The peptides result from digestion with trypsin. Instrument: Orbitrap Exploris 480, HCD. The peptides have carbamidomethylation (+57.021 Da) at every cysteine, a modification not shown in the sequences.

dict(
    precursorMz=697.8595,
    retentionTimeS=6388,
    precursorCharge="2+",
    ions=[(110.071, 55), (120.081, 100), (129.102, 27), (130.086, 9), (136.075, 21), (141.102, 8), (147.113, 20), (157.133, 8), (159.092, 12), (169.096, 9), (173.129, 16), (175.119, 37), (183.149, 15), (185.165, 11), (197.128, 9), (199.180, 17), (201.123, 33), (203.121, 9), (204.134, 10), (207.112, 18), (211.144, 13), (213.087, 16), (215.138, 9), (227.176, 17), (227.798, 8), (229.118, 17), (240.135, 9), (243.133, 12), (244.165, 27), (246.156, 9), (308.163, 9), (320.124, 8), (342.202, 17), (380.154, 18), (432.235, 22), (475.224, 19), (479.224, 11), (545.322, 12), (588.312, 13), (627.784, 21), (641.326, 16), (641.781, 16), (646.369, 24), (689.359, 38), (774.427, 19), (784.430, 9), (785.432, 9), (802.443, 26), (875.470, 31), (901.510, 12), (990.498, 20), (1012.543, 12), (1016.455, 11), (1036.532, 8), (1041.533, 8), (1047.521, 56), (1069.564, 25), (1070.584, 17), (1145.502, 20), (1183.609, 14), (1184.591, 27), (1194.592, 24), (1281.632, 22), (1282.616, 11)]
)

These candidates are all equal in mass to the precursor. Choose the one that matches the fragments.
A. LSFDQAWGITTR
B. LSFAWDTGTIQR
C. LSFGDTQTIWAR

C, which is LSFGDTQTIWAR.

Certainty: 99%
Assignments: immonium F (120.081), immonium W (159.092), a2 (173.129), y1 (175.119), b2 (201.123), y2 (246.156), int. FGD (320.124), y3 (432.235), y4 (545.322), y5 (646.369), y6 (774.427), y7 (875.470), y8 (990.498), y9 (1047.521), y10 (1194.592), y11 (1281.632)